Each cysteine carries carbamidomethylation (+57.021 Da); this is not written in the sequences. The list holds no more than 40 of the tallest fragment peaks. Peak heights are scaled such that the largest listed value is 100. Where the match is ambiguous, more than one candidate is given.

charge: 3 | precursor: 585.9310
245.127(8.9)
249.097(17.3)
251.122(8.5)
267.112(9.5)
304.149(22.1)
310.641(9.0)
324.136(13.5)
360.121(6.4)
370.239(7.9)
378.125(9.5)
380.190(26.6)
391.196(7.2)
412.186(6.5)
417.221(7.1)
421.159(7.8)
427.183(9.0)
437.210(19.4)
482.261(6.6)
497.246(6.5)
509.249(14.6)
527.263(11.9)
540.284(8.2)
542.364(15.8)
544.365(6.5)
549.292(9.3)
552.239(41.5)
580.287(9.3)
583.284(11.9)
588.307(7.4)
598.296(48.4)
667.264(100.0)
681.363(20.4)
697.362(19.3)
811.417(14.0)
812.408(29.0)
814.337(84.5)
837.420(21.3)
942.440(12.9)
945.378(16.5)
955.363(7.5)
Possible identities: {"[Acetyl]-SHIFAVNMFDDFDR": "high"}
PTMs: acetylation on the N-terminus
Chemical formula: C79H110N20O24S
Calculated monoisotopic mass: 1754.7723 Da
Precursor mass error: -0.6 ppm
Cleavages seen: 10 of 13
Stretches of unproven order: S1-H2, F12-R14
Annotation:
245.127(8.9) "?"
249.097(17.3) "b2-H2O"
251.122(8.5) "?"
267.112(9.5) "b2"
304.149(22.1) "?"
310.641(9.0) "?"
324.136(13.5) "?"
360.121(6.4) "?"
370.239(7.9) "?"
378.125(9.5) "int(FDD)"
380.190(26.6) "b3"
391.196(7.2) "?"
412.186(6.5) "?"
417.221(7.1) "?"
421.159(7.8) "?"
427.183(9.0) "?"
437.210(19.4) "y3"
482.261(6.6) "?"
497.246(6.5) "?"
509.249(14.6) "b4-H2O"
527.263(11.9) "b4"
540.284(8.2) "?"
542.364(15.8) "?"
544.365(6.5) "?"
549.292(9.3) "?"
552.239(41.5) "y4"
580.287(9.3) "b5-H2O"
583.284(11.9) "?"
588.307(7.4) "?"
598.296(48.4) "b5"
667.264(100.0) "y5"
681.363(20.4) "?"
697.362(19.3) "b6"
811.417(14.0) "b7"
812.408(29.0) "?"
814.337(84.5) "y6"
837.420(21.3) "?"
942.440(12.9) "b8"
945.378(16.5) "y7"
955.363(7.5) "?"

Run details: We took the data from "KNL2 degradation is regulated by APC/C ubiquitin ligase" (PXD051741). Organism of origin: Arabidopsis thaliana. Recorded for this sample: extract: IgG bead affinity purification, in-gel tryptic digest. Digestion enzyme: trypsin. Measured on maXis.